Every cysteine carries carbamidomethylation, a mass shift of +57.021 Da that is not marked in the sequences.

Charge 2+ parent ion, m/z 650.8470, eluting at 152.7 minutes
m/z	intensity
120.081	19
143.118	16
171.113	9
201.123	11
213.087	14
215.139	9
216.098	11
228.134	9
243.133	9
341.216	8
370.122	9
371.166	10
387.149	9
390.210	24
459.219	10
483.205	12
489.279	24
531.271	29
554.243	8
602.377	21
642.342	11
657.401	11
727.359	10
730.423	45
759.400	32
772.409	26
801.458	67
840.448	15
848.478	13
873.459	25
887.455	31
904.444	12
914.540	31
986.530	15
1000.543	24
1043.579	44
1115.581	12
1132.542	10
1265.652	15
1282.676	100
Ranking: {"QEELAQLVGASR": "secure"}
Formula: C54H93N17O20; Theoretical neutral mass: 1299.6783 Da; Share of listed intensity explained: 37%; Bond coverage: 6 of 11; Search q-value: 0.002; Neutral mass: 1299.679 Da; Cleavage: one end was not made by the enzyme; Order not shown by the fragments: Q1-E2, Q6-L7, G9-R12
Peak assignments: 216.10 int(GAS); 228.13 int(VGA); 341.22 int(QLV); 370.12 b3-NH3; 387.15 b3; 390.21 y4; 483.21 b4-NH3; 489.28 y5; 554.24 b5-NH3; 730.42 y7; 801.46 y8; 914.54 y9; 1043.58 y10

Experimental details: Species sampled: Schaalia odontolytica. Cells grown 24 h in BHI; SDS boiling, freeze-thaw and washes to purify cell walls; mutanolysin release of cell wall proteins; FASP trypsin digestion; C18 cleanup; nanoLC-MS/MS on Orbitrap Fusion. The sample: material: cell wall; medium: brain heart infusion (BHI) broth; time: 24 h growth; extract: mutanolysin-released cell wall proteins. Cleavage enzyme: trypsin. The spectra were recorded on Orbitrap Fusion.